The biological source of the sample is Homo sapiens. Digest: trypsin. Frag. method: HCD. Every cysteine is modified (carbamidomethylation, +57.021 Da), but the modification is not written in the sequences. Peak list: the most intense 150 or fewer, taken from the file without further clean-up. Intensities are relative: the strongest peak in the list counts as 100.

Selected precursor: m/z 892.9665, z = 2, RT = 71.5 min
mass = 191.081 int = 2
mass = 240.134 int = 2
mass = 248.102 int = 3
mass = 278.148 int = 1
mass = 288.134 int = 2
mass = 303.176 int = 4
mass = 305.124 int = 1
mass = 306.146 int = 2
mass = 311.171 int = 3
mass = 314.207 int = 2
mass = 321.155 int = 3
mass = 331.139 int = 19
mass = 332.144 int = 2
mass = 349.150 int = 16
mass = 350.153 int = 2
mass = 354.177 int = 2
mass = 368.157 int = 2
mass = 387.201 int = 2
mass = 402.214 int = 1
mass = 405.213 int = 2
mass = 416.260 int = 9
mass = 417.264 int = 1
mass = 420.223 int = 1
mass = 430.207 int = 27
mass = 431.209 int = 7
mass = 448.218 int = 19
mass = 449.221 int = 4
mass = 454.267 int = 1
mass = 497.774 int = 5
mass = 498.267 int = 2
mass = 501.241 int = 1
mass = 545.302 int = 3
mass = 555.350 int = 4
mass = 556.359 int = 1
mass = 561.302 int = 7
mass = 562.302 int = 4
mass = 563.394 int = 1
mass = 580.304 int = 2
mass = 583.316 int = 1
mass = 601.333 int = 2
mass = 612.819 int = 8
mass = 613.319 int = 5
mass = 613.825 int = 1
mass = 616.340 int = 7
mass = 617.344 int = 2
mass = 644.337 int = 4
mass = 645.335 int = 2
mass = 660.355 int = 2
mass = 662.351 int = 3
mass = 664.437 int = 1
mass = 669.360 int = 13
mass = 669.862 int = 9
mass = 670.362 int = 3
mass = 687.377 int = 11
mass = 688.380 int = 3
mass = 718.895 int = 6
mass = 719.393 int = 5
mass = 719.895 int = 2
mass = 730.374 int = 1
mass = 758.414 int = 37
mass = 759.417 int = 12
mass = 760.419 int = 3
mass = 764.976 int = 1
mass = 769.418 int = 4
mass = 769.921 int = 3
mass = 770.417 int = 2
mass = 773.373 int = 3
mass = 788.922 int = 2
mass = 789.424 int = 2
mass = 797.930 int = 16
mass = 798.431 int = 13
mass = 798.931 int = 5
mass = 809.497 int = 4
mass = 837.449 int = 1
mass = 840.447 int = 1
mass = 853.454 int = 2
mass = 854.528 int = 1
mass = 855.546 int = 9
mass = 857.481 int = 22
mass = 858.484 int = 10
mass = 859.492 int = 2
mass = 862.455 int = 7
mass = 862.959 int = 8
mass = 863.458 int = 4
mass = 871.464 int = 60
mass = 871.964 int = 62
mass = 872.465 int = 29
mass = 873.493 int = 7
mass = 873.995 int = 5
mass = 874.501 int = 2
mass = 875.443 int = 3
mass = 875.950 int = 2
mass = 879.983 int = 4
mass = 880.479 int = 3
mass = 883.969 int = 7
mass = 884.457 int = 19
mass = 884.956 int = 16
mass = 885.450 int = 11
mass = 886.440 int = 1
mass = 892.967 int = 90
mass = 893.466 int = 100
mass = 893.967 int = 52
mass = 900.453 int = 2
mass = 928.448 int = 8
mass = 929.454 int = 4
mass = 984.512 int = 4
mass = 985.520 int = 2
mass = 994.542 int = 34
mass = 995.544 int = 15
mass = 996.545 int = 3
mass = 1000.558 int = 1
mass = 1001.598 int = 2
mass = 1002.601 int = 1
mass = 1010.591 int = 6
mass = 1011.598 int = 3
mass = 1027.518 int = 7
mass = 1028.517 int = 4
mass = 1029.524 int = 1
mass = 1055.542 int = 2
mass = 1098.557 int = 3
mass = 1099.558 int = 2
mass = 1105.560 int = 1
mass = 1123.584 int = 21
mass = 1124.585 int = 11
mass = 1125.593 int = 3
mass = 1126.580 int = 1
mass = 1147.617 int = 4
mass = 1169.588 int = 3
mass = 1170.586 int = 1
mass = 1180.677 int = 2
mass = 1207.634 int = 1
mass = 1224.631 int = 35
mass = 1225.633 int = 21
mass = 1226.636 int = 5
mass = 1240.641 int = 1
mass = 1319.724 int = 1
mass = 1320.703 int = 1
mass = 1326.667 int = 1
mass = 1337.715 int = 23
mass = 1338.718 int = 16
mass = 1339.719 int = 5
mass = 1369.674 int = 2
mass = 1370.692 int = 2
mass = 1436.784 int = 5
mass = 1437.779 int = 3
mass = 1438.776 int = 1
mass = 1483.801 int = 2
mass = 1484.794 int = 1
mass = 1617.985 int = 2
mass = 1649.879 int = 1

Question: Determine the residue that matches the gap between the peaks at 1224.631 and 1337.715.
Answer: Gap: 113.084 | Match: leucine or isoleucine (L/I) | Residue mass: 113.084

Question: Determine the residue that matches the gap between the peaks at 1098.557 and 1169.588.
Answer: A residue mass of 71.037, that of alanine (A), matches the observed gap of 71.031.

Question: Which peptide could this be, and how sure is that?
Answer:
1. [Carbamyl]-FGTVLTEHVAAAELGAR (99%)

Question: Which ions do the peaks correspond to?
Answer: y3 (303.176); y4 (416.260); y5 (545.302); y6 (616.340); y7 (687.377); y8 (758.414); y9 (857.481); y10 (994.542); y10++ (497.774); y11 (1123.584); y12 (1224.631); y12++ (612.819); y13 (1337.715); y13++ (669.360); y14 (1436.784); y14++ (718.895); y15++ (769.418); y16++ (797.930); b1 (191.081); b2 (248.102); b3 (349.150); b4 (448.218); b5 (561.302); b6 (662.351); b8 (928.448); b9 (1027.518); b10 (1098.557); b11 (1169.588); b12 (1240.641); b13 (1369.674); y13-H2O++ (660.355); y16-H2O++ (788.922); b3-H2O (331.139); b4-H2O (430.207); b6-H2O (644.337); b7-H2O (773.373); a3 (321.155); a4 (420.223); a8 (900.453); precursor-NH3++ (884.457); precursor++ (892.967); internal TVL (314.207); internal TEH (368.157); b3-H2O M+1 (332.144); b3 M+1 (350.153); y4 M+1 (417.264); b4-H2O M+1 (431.209); b4 M+1 (449.221); b5 M+1 (562.302); y12++ M+1 (613.319); y12++ M+2 (613.825); y6 M+1 (617.344); b6-H2O M+1 (645.335); y13++ M+1 (669.862); y13++ M+2 (670.362); y7 M+1 (688.380); y14++ M+1 (719.393); y14++ M+2 (719.895); y8 M+1 (759.417); y8 M+2 (760.419); y15++ M+1 (769.921); y15++ M+2 (770.417); y16-H2O++ M+1 (789.424); y16++ M+1 (798.431); y16++ M+2 (798.931); y9 M+1 (858.484); y9 M+2 (859.492); precursor-NH3++ M+1 (884.956); precursor-NH3++ M+2 (885.450); precursor++ M+1 (893.466); precursor++ M+2 (893.967); b8 M+1 (929.454); y10 M+1 (995.544); y10 M+2 (996.545); b9 M+1 (1028.517); b9 M+2 (1029.524); b10 M+1 (1099.558); y11 M+1 (1124.585); y11 M+2 (1125.593); b11 M+1 (1170.586); y12 M+1 (1225.633); y12 M+2 (1226.636); y13 M+1 (1338.718); y13 M+2 (1339.719); y14 M+1 (1437.779); y14 M+2 (1438.776)

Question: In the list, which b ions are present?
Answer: b1, b2, b3, b4, b5, b6, b8, b9, b10, b11, b12 and b13.